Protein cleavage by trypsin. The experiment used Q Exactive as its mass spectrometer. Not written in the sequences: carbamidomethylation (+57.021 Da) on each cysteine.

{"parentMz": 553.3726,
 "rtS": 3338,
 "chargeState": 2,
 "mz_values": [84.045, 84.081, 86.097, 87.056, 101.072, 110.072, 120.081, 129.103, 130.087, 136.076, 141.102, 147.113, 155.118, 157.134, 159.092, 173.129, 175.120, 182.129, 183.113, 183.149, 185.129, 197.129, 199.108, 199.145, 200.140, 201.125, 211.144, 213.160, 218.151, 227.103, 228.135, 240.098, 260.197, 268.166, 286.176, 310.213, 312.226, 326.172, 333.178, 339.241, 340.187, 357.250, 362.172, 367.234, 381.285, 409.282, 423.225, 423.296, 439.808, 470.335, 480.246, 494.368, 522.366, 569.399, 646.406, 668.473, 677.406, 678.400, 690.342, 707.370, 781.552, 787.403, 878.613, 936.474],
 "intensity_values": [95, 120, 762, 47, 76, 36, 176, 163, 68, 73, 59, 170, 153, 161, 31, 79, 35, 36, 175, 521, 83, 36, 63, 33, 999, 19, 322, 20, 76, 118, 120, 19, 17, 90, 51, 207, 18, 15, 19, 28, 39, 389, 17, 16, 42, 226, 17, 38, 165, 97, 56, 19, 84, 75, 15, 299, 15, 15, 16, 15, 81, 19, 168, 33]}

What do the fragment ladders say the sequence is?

A precursor at m/z 553.3726 with charge 2+ means a neutral mass of 1104.731 Da.

From a start of water plus a proton (19.018), the y ions read from the C-terminal end:
y1 147.113: +128.095 = K
y2 260.197: +113.084 = L/I
y3 357.250: +97.053 = P
y4 470.335: +113.085 = L/I
y5 569.399: +99.064 = V
y6 668.473: +99.074 = V
y7 781.552: +113.079 = L/I
y8 878.613: +97.061 = P
The last y ion falls 227.12 short of MH+, which corresponds to a gap (could be A + R, or L/I + N, or Q + V, in either order)

These singly charged ions give only part of the sequence: [227.12 Da]PLVVLPLK. Read L as L or I.

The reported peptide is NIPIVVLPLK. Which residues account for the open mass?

- NI: calculated 227.127, observed 227.12
Peptide mass: 1104.727 Da (calculated).

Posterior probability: 99%
Fragment annotation:
84.081 K-NH3 immonium
86.097 L/I immonium
87.056 a1
129.103 y1-H2O
130.087 y1-NH3
147.113 y1
183.149 int IP-CO
199.145 int VV
200.140 a2
211.144 int IP
213.160 int IV
228.135 b2
260.197 y2
310.213 int PIV
312.226 int IVV
339.241 y3-H2O
357.250 y3
409.282 int PIVV
423.296 int IPIV
439.808 y8++
470.335 y4
522.366 int PIVVL
569.399 y5
668.473 y6
781.552 y7
878.613 y8